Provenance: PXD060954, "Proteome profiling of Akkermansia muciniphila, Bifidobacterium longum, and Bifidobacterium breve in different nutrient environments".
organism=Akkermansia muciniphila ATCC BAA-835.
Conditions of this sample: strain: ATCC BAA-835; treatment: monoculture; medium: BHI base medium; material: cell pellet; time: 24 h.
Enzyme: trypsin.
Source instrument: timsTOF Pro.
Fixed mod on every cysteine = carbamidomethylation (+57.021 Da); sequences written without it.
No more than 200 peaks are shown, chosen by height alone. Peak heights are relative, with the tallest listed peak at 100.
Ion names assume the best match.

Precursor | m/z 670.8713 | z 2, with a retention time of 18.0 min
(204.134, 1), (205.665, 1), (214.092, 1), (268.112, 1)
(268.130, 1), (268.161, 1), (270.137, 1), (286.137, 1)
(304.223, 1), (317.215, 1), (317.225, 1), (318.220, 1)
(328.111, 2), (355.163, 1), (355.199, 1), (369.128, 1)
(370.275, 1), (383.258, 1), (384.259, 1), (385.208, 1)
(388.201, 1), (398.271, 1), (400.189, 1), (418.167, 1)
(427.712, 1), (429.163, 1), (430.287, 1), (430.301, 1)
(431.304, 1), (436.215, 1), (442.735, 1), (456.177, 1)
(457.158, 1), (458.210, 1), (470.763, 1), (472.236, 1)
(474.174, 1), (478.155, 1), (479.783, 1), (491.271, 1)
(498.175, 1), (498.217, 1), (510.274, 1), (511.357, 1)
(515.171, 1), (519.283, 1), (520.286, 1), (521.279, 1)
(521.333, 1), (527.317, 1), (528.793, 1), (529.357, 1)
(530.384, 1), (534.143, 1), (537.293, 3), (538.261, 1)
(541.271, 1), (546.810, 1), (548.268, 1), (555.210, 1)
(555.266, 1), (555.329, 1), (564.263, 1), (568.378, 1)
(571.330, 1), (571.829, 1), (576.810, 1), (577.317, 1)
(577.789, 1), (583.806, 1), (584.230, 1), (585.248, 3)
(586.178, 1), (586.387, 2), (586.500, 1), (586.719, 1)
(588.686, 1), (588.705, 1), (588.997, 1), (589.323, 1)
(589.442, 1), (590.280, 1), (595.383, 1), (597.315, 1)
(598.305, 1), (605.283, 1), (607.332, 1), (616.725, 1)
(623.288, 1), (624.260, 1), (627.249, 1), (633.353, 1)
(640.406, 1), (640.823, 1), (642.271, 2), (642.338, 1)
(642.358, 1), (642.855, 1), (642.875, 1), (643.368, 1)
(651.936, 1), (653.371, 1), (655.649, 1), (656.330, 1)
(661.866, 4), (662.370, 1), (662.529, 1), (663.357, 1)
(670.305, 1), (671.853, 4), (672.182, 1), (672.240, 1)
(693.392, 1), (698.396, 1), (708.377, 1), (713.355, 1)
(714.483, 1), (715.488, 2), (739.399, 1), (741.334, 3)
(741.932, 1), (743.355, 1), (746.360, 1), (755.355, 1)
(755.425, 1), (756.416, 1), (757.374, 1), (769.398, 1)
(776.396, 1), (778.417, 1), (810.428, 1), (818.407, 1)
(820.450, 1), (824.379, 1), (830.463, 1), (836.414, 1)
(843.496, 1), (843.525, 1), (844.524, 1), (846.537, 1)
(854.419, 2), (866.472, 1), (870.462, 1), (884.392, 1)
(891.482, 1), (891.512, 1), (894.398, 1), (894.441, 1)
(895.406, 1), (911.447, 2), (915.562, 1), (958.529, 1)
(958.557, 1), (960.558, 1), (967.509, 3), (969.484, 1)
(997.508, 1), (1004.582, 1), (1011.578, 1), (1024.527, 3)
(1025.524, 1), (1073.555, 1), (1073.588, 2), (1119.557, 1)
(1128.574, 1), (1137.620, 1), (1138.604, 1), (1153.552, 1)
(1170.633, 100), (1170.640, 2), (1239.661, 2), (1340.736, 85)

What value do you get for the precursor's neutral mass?
The value is 1339.728 Da, the product of (m/z − 1.00728) and 2.

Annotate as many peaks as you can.
204.134 (y2); 317.215 (y3); 430.301 (y4); 586.387 (y6); 714.483 (y7); 843.525 (y8); 958.557 (y9); 479.783 (y9^2); 1073.588 (y10); 537.293 (y10^2); 1170.633 (y11); 642.358 (y12^2); 268.161 (b3); 498.217 (b5); 627.249 (b6); 755.355 (b7); 911.447 (b9); 1024.527 (b10); 1137.620 (b11); 576.810 (y11-H2O^2); 633.353 (y12-H2O^2); 661.866 (precursor-H2O^2); 1340.736 (precursor); 328.111 (internal PDD); 457.158 (internal PDDE); 585.248 (internal PDDEK); 642.271 (internal PDDEKG); 577.317 (y11-H2O^2 M+1); 642.855 (y12^2 M+1); 662.370 (precursor-H2O^2 M+1); 844.524 (y8 M+1); 1025.524 (b10 M+1)

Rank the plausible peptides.
GLPDDEKGVLIGK (confidence 0.99)

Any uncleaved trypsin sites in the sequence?
1 missed: after K7.

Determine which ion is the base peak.
m/z 1170.633 represents y11, namely the last 11 residues (PDDEKGVLIGK), charge 1+.